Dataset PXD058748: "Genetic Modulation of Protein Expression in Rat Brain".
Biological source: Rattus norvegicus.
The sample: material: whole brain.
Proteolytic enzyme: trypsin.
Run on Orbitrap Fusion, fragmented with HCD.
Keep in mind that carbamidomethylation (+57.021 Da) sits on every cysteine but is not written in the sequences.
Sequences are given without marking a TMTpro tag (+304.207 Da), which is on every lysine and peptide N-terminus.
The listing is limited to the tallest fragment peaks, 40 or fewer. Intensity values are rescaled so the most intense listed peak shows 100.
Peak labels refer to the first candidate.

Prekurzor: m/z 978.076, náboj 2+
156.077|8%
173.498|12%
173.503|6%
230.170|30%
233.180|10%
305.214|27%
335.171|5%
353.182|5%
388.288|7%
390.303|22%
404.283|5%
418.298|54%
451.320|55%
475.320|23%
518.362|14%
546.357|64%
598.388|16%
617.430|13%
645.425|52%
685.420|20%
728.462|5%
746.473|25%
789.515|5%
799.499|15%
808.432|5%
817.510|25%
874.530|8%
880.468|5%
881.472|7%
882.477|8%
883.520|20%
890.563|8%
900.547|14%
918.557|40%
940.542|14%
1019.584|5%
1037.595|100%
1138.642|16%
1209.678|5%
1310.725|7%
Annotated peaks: 1037.595 y7; 546.357 b3; 451.320 y1; 418.298 b1; 645.425 b4; 918.557 b7; 305.214 whole tag; 746.473 b5; 817.510 b6; 475.320 b2; 390.303 a1; 883.520 y5; 685.420 y3; 1138.642 y8; 598.388 y2; 799.499 b6-H2O; 940.542 y6; 518.362 a3; 900.547 b7-H2O; 617.430 a4; 890.563 a7; 1310.725 y10; 728.462 b5-H2O; 1019.584 y7-H2O; 789.515 a6; 353.182 int. TPGP; 1209.678 y9
Possible peptides: {"LGAVTATPGPTSFK": "99%"}
Modifications: only the fixed ones; Molecular formula: C77[13C]14H149N17[15N]4O25; Matched intensity: 85%; Bond coverage: 12 of 13; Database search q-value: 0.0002; From protein: Zinc finger protein 512 (Zfp512, A0A8I6A0X6); Residues: 5-18; Order taken from the database: P10-T11